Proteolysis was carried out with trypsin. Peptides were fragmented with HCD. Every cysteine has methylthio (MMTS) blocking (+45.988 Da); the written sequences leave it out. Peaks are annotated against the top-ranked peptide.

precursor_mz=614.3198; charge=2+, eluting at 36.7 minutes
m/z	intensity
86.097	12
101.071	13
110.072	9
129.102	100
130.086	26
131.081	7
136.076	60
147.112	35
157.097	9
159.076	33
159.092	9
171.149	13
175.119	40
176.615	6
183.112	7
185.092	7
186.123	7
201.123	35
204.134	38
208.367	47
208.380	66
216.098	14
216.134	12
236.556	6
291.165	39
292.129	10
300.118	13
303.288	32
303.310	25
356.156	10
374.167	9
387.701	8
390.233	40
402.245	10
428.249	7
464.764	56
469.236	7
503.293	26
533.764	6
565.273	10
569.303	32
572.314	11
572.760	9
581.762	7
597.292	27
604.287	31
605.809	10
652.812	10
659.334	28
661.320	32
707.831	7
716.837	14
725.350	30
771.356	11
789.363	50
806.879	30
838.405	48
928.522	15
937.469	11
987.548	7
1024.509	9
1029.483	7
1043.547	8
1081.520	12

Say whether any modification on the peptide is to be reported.
No modifications to list.

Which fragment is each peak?
147.112 [y1] | 204.134 [y2] | 291.165 [y3] | 390.233 [y4] | 659.334 [y7] | 928.522 [y9] | 464.764 [y9++] | 1043.547 [y10] | 185.092 [b2] | 300.118 [b3] | 569.303 [b5] | 838.405 [b8] | 937.469 [b9] | 469.236 [b9++] | 1024.509 [b10] | 1081.520 [b11] | 129.102 [y1-H2O] | 130.086 [y1-NH3] | 186.123 [y2-H2O] | 157.097 [a2] | 605.809 [p-NH3++] | 86.097 [immonium L/I]

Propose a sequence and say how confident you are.
PSDLRPGDVSGK (near certain, 99%)

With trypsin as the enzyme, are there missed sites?
No, none.

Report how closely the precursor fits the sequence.
Against the calculated m/z of 614.3200, the error is -0.4 ppm.

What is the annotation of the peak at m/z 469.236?
The peak at m/z 469.236 belongs to b9++, i.e. the first 9 residues (PSDLRPGDV), charge 2+.